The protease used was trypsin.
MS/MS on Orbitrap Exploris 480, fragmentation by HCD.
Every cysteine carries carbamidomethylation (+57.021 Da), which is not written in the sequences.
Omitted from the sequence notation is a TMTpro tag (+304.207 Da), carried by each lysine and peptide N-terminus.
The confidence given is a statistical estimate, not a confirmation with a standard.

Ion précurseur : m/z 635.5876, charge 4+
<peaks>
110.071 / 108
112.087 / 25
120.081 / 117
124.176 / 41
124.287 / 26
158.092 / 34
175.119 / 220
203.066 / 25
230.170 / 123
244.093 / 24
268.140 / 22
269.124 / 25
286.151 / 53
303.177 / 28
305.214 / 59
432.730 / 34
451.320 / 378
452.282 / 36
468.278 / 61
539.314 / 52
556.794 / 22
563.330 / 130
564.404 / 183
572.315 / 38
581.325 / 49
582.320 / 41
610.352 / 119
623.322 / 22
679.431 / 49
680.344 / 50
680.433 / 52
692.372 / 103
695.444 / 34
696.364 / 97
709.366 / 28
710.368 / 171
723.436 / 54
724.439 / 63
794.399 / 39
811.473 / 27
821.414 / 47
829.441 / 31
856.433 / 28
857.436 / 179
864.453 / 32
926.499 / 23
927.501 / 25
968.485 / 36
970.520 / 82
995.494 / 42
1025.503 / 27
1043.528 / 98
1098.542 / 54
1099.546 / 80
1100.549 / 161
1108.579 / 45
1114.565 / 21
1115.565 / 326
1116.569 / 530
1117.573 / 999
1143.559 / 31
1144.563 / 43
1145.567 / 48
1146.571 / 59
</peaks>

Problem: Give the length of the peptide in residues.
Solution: The peptide is 16 residues long.

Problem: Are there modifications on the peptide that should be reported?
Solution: Modifications to report: none.

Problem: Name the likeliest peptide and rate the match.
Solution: YNNPAMLHNIDQEMLK (prob. 0.99)

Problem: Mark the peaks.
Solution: 110.07 = imm H; 305.21 = tag ion; 451.32 = y1+; 468.28 = b1+; 564.40 = y2+; 582.32 = b2+; 623.32 = b8++; 680.34 = b9++; 695.44 = y3+; 696.36 = b3+; 794.40 = b11++; 829.44 = y11-H2O++; 864.45 = b5+; 995.49 = b6+; 1108.58 = b7+

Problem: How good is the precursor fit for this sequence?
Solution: Calculated m/z: 635.5878; error: -0.3 ppm.

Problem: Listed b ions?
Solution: b1, b2, b3, b5, b6, b7, b8, b9 and b11.

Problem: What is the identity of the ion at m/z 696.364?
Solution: m/z 696.364 is identified as b3+, representing the first 3 residues (YNN), charge 1+.